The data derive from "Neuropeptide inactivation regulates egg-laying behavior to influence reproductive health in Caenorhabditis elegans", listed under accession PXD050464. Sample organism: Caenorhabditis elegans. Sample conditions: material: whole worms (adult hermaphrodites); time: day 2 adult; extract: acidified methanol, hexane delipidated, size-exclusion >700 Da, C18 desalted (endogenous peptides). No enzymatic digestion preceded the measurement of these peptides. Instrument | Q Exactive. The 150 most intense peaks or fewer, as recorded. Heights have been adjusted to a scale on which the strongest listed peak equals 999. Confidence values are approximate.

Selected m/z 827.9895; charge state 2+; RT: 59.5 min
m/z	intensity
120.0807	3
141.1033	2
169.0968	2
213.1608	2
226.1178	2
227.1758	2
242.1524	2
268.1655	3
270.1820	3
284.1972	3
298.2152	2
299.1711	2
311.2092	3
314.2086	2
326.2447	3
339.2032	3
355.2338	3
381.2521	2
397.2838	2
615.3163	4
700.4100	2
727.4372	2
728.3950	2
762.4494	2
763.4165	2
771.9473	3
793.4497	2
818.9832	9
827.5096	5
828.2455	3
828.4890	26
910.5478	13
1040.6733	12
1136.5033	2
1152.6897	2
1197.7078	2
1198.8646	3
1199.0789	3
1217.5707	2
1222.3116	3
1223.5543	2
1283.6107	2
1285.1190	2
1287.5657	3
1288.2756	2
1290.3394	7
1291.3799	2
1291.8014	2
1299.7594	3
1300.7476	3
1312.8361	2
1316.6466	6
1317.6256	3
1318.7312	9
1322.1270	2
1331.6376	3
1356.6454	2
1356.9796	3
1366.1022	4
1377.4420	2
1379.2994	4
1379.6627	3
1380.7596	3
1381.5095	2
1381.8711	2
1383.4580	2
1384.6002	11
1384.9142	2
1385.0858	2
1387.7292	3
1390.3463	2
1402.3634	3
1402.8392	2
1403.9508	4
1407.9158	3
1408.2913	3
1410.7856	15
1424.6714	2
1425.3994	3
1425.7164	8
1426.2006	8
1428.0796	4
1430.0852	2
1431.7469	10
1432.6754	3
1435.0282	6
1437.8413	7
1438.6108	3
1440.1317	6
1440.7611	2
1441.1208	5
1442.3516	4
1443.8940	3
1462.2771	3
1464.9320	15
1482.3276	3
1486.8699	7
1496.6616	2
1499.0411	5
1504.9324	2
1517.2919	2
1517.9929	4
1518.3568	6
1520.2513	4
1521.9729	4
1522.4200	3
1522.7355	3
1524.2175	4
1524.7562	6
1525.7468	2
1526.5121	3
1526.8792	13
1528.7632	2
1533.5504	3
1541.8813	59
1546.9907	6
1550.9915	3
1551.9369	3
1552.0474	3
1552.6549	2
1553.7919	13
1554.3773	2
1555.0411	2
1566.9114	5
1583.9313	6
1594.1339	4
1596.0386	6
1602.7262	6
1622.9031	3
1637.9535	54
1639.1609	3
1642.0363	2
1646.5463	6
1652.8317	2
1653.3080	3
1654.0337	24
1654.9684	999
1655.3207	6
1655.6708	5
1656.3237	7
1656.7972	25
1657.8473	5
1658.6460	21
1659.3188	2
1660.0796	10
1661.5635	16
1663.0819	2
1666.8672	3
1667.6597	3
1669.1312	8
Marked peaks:
* 1040.6733 = y9
* 1486.8699 = y13
* 1583.9313 = y14
* 169.0968 = b2
* 226.1178 = b3
* 339.2032 = b4
* 615.3163 = b6
* 728.3950 = b7
* 1410.7856 = b13
* 762.4494 = b14(2+)
* 227.1758 = y2-H2O
* 910.5478 = y8-NH3
* 1152.6897 = y10-NH3
* 1299.7594 = y11-NH3
* 1566.9114 = y14-NH3
* 141.1033 = a2
* 311.2092 = a4
* 818.9832 = precursor-H2O(2+)
* 1654.9684 = precursor
* 120.0807 = immonium F
Best candidate: APGLFELPSRSVRLI
Conf.: 0.60
Competing matches: another sequence or form (0.40)
Observed mass: 1653.964 Da